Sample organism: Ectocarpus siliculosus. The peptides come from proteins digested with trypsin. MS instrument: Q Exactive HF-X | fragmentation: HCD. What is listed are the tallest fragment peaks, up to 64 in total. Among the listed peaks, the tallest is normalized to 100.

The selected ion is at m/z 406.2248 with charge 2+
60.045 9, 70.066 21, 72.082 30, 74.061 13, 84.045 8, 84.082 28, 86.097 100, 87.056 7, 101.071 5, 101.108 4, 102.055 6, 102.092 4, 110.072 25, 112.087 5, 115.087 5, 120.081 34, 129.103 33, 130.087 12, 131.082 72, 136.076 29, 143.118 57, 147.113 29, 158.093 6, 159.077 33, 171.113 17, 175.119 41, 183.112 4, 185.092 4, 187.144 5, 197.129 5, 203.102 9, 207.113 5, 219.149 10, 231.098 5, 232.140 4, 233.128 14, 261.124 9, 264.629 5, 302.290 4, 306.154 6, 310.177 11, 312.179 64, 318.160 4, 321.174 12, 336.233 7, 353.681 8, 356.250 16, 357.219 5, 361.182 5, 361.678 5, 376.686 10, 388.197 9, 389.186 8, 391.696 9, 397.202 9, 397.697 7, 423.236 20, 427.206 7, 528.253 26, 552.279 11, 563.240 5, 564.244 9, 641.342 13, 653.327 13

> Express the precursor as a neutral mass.
Neutral mass = 2 × (m/z − 1.00728) = 810.435 Da.

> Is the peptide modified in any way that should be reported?
No, none.

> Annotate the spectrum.
175.119 -> y1 | 312.179 -> y2 | 427.206 -> y3 | 528.253 -> y4 | 264.629 -> y4++ | 641.342 -> y5 | 321.174 -> y5++ | 171.113 -> b2 | 158.093 -> y1-NH3 | 143.118 -> a2 | 74.061 -> immonium T | 86.097 -> immonium L/I | 110.072 -> immonium H | 112.087 -> immonium R-NH3

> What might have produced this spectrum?
GLITDHR 0.98

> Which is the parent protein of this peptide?
Myosin motor domain-containing protein (Esi_0421_0020, D8LN04), residues 145 to 151.

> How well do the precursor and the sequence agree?
Theoretical m/z = 406.2247, thus error = +0.3 ppm.